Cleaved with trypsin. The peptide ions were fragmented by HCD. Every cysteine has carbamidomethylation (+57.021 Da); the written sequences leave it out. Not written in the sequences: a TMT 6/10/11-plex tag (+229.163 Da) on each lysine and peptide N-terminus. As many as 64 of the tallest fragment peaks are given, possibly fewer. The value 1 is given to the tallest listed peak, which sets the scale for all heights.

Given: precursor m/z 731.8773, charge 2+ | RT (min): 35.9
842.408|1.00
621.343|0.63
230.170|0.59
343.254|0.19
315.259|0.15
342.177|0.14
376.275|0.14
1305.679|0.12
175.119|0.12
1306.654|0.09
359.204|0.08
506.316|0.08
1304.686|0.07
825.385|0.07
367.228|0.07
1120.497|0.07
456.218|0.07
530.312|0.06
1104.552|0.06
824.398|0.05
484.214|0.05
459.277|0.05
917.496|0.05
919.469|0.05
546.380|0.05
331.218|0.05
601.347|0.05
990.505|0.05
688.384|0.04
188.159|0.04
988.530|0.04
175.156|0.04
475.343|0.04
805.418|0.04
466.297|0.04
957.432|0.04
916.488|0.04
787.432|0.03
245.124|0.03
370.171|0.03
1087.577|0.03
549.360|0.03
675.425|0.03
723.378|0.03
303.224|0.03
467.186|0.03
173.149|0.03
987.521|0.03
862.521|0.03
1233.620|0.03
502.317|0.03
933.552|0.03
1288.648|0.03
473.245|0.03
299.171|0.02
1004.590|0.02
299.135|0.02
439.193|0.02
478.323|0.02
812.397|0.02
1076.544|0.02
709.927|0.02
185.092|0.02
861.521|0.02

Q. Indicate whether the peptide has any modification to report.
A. No modification to report.

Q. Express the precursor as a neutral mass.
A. The value is 1461.740 Da, the product of (m/z − 1.00728) and 2.

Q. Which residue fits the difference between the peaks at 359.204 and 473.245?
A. The spacing comes out at 114.041. That corresponds to asparagine (N), residue mass 114.043.

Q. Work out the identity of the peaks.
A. 175.119 -> y1, 185.092 -> internal PS, 230.170 -> whole tag, 245.124 -> y2-17, 299.135 -> internal PSN, 315.259 -> a1, 342.177 -> y3-17, 343.254 -> b1, 359.204 -> y3, 370.171 -> internal PSNA, 456.218 -> y4-17, 473.245 -> y4, 478.323 -> a2, 484.214 -> internal PSNAN, 506.316 -> b2, 621.343 -> b3, 824.398 -> y8-18, 825.385 -> y8-17, 842.408 -> y8, 919.469 -> b6, 957.432 -> y9, 990.505 -> b7, 1104.552 -> b8, 1120.497 -> y10

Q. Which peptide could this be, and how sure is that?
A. LYDPSNANPSR (very high)
Apparently also in the isolation window: TQAASVEAVK [z=2] - 376.275 -> y1, 459.277 -> b2, 475.343 -> y2, 530.312 -> b3, 546.380 -> y3, 601.347 -> b4, 675.425 -> y4, 688.384 -> b5, 861.521 -> y6, 916.488 -> b7, 987.521 -> b8